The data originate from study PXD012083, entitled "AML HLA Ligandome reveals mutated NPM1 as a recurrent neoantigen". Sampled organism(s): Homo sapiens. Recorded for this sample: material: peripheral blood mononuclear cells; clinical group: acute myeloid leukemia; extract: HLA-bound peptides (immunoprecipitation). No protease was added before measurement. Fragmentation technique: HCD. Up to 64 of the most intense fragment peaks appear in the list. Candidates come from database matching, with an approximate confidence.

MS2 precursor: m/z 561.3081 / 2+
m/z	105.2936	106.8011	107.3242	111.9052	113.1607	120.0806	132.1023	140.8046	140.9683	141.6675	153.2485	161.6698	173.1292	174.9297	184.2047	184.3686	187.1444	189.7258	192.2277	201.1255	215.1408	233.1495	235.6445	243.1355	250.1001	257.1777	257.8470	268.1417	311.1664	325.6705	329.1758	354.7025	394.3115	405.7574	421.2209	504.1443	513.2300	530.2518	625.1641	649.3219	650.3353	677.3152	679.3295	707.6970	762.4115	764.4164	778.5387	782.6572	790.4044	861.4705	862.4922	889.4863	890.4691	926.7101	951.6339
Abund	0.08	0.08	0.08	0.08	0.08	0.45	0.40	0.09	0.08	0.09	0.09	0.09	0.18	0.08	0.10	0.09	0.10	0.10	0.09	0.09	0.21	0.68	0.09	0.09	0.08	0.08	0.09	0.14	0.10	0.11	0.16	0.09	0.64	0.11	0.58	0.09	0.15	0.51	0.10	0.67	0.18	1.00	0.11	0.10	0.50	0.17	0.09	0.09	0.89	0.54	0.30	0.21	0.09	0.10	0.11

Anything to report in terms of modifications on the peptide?
No reportable modification.

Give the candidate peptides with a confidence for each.
#1 QRMNFLVTL 99%

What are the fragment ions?
- immonium F, 120.0806
- y1, 132.1023
- y2-H2O, 215.1408
- y2, 233.1495
- b2-NH3, 268.1417
- b4-NH3, 513.2300
- b4, 530.2518
- a5, 649.3219
- b5, 677.3152
- a6, 762.4115
- b6, 790.4044

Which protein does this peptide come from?
Piezo-type mechanosensitive ion channel component 1 (PIEZO1, Q92508), residues 1009 to 1017.

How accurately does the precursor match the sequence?
Calculated m/z: 561.3104; error: -4.1 ppm.